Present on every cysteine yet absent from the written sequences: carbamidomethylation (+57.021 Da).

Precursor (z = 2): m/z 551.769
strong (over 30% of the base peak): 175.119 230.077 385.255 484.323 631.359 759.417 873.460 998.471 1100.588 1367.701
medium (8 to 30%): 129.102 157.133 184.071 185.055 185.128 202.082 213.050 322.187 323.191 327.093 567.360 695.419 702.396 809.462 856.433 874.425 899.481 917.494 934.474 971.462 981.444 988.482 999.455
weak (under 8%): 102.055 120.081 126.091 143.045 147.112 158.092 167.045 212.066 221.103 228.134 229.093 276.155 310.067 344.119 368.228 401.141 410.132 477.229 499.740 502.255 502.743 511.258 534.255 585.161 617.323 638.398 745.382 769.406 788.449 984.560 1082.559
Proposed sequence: NDNGAM(+15.99)VPIR
Estimated probability: 50%
Other candidates: NDNGAM(+15.99)VPLR - 50%
The I/L forms fit the peaks equally well.
Fragment ions, taking the likeliest candidate:
175.119 y1 +R
385.255 y3 +PI
484.323 y4 +V
631.359 y5 +M(+15.99)
702.396 y6 +A
759.417 y7 +G
873.460 y8 +N
988.482 y9 +D
230.077 b2 +ND
344.119 b3 +N
401.141 b4 +G
158.092 y1-NH3
368.228 y3-NH3
567.360 y5-CH4SO
638.398 y6-CH4SO
695.419 y7-CH4SO
809.462 y8-CH4SO
856.433 y8-NH3
971.462 y9-NH3
212.066 b2-H2O
213.050 b2-NH3
327.093 b3-NH3
202.082 a2

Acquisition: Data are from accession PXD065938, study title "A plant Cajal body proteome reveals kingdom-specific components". Sample species: Nicotiana benthamiana. Recorded for this sample: material: leaf nuclear fractions and isolated Cajal bodies; extract: fluorescence-activated sorted nuclei and particles, crosslink reversed; method: label-free, Orbitrap Exploris 480, top20 HCD; pooled peak list. Proteolytic enzyme: trypsin. Fragment m/z values are singly charged equivalents where a charge could be assigned, and as recorded otherwise.